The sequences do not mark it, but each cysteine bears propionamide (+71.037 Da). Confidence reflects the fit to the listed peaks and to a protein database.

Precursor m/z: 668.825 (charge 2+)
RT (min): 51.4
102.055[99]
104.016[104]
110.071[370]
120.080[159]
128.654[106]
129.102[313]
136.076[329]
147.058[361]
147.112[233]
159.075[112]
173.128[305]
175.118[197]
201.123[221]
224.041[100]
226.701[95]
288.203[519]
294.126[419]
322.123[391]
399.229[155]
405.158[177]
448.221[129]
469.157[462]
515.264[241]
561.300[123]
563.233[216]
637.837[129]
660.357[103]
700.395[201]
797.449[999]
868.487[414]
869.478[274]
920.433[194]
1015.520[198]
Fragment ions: y1 at 175.12; y2 at 288.20; y6 at 700.40; y7 at 797.45; y7(2+) at 399.23; y8 at 868.49; y9 at 1015.52; b2 at 322.12; b3 at 469.16; b3-CH4SO at 405.16; a1 at 147.06; a2 at 294.13; internal VT-CO at 173.13; internal VT at 201.12; imm. F at 120.08
Best match: CFM[Oxidation]APPVTDLR (99%)
Modifications: oxidation on M3 | Formula: C58H93N15O17S2 | Calculated monoisotopic mass: 1335.6315 Da | Source protein: Oxygen-dependent coproporphyrinogen-III oxidase, mitochondrial (CPOX, E1BKY9) | Organism: Bos taurus | Measured neutral mass: 1335.635 Da | Order taken from the database: C1-F2, P6-D9

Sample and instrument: Sampled organism(s): Bos taurus. Sample conditions: strain: German Holstein; material: kidney cortex and medulla; medium: total mixed ration, 15% crude protein. The digesting enzyme was trypsin. The mass spectrometer was Q Exactive HF.